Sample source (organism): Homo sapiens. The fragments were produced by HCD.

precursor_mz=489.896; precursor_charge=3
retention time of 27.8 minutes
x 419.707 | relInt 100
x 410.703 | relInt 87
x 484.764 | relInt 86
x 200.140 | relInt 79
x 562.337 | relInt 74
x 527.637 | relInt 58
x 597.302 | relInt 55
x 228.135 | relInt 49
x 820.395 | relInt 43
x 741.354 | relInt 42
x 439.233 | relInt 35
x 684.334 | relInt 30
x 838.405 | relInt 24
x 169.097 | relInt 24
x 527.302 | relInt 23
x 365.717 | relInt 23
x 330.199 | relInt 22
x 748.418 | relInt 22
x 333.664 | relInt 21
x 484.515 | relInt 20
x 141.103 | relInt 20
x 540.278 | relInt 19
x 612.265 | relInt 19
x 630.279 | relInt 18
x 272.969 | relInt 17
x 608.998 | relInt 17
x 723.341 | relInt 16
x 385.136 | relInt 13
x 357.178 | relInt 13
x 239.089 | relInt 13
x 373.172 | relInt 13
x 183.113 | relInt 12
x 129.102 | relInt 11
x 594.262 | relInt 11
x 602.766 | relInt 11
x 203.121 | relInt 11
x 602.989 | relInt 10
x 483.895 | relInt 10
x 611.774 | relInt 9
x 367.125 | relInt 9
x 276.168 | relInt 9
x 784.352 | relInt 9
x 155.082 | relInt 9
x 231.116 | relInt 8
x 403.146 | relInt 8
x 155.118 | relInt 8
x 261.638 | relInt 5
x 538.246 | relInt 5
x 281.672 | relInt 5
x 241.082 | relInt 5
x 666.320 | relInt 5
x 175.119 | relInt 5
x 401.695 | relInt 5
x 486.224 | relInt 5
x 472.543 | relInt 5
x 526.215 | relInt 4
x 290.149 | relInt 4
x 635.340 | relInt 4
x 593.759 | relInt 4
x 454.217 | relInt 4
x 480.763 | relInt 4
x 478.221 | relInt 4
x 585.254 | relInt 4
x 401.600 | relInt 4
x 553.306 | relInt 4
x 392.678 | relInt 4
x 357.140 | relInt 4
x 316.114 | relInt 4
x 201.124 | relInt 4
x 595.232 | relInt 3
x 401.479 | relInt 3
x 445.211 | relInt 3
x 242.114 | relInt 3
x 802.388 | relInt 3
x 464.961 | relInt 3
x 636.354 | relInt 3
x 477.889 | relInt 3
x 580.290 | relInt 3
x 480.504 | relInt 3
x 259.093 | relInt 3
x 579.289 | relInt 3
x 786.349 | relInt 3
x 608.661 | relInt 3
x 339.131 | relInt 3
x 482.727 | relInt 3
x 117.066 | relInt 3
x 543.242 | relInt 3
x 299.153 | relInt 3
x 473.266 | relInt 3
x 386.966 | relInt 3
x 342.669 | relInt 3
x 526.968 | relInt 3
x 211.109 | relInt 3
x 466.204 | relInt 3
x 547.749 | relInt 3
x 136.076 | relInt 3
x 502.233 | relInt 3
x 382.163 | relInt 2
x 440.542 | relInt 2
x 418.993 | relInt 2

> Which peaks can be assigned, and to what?
175.119 → y1 +R
276.168 → y2 +T
439.233 → y3 +Y
540.278 → y4 +T
597.302 → y5 +G
299.153 → y5²⁺
684.334 → y6 +S
342.669 → y6²⁺
741.354 → y7 +G
838.405 → y8 +P
419.707 → y8²⁺
228.135 → b2 +NL
357.178 → b3 +E
486.224 → b4 +E
543.242 → b5 +G
630.279 → b6 +S
784.352 → b8 +PG
261.638 → y4-H2O²⁺
579.289 → y5-H2O
290.149 → y5-H2O²⁺
666.320 → y6-H2O
333.664 → y6-H2O²⁺
723.341 → y7-H2O
820.395 → y8-H2O
410.703 → y8-H2O²⁺
454.217 → y9-H2O²⁺
482.727 → y10-H2O²⁺
547.749 → y11-NH3²⁺
611.774 → y12-H2O²⁺
211.109 → b2-NH3
526.215 → b5-NH3
612.265 → b6-H2O
200.140 → a2
483.895 → precursor-H2O³⁺
155.082 → PG internal
241.082 → EE-H2O internal
242.114 → GSP internal
259.093 → EE internal
316.114 → EEG internal
403.146 → EEGS internal
136.076 → immonium Y

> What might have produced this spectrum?
NLEEGSPGSGTYTR
Certainty: 99%
Alternatives: -

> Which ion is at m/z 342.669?
That peak, m/z 342.669, is y6²⁺: the last 6 residues (SGTYTR), charge 2+.